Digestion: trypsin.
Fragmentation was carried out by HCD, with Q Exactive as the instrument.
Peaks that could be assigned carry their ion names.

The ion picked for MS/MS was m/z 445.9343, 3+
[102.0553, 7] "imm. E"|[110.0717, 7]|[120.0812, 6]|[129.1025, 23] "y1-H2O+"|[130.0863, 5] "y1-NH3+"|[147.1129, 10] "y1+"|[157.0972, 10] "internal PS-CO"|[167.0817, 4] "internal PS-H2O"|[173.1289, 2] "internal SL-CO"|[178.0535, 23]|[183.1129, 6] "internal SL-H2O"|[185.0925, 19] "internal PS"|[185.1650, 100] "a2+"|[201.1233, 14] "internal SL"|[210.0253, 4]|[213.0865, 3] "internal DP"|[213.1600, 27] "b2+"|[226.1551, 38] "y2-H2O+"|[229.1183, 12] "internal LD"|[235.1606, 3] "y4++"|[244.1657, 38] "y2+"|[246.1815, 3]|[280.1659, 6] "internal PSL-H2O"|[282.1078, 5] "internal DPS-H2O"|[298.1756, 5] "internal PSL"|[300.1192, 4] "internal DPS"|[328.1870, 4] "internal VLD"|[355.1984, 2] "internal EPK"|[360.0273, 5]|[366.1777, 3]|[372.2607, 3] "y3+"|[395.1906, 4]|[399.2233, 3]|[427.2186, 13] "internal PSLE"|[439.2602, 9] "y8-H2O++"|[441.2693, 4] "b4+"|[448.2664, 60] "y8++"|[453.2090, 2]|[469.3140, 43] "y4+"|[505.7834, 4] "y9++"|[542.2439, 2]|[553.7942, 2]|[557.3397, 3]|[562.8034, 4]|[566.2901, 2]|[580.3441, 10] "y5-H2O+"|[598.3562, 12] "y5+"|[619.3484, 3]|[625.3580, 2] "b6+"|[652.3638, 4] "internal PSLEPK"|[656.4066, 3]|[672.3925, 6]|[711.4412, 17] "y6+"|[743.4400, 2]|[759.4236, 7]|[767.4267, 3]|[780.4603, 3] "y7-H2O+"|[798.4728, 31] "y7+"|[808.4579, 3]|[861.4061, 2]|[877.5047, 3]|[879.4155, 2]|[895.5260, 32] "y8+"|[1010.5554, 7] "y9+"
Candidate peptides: {"LVLDPSLEPKPK": 0.99}
Modified residues: none; Calculated mass: 1334.7810 Da; Backbone bonds with an ion: 10 of 11; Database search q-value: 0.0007; Observed mass: 1334.781 Da; Stretches of unproven order: L1-V2